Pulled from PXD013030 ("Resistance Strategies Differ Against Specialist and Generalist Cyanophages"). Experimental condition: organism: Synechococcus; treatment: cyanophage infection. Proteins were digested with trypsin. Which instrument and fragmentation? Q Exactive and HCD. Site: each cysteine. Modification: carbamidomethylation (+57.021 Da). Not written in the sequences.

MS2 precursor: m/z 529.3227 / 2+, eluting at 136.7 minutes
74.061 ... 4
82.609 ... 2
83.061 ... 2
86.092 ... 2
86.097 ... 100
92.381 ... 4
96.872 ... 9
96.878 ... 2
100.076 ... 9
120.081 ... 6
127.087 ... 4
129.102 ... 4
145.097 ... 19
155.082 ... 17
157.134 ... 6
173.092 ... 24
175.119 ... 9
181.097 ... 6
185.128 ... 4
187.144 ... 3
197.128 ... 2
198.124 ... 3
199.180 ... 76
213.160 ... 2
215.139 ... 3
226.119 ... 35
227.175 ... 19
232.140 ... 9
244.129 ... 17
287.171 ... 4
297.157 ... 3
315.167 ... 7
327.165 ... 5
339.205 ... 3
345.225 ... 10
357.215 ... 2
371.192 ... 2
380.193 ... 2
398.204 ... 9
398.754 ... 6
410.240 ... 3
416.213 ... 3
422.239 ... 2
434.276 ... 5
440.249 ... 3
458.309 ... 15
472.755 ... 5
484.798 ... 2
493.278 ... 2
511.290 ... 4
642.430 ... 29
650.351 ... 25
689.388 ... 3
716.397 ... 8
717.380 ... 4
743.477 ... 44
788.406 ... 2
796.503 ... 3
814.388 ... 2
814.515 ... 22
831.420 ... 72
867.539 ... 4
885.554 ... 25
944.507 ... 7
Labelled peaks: 74.06 -> imm T, 86.10 -> imm L/I, 145.10 -> a2, 155.08 -> b2-H2O, 157.13 -> internal-IA-CO, 173.09 -> b2, 175.12 -> y1, 185.13 -> internal-IA, 187.14 -> internal-TI-CO, 197.13 -> internal-TI-H2O, 199.18 -> internal-LL-CO, 215.14 -> internal-TI, 226.12 -> b3-H2O, 227.18 -> internal-LL, 232.14 -> y2, 244.13 -> b3, 287.17 -> a4, 297.16 -> b4-H2O, 315.17 -> b4, 345.23 -> y3, 357.22 -> internal-AATI, 398.20 -> b5-H2O, 398.75 -> y8-H2O 2+, 416.21 -> b5, 434.28 -> y9-H2O 2+, 458.31 -> y4, 484.80 -> y10-H2O 2+, 511.29 -> b6-H2O, 642.43 -> y6, 743.48 -> y7, 796.50 -> y8-H2O, 814.52 -> y8, 867.54 -> y9-H2O, 885.55 -> y9
ID: ATAATIALLGR
How sure: almost certain
Elemental formula: C46H84N14O14; Calculated mass: 1056.6291 Da; Error: +1.6 ppm; Cleavages seen: 8 of 10; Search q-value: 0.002; Neutral mass: 1056.631 Da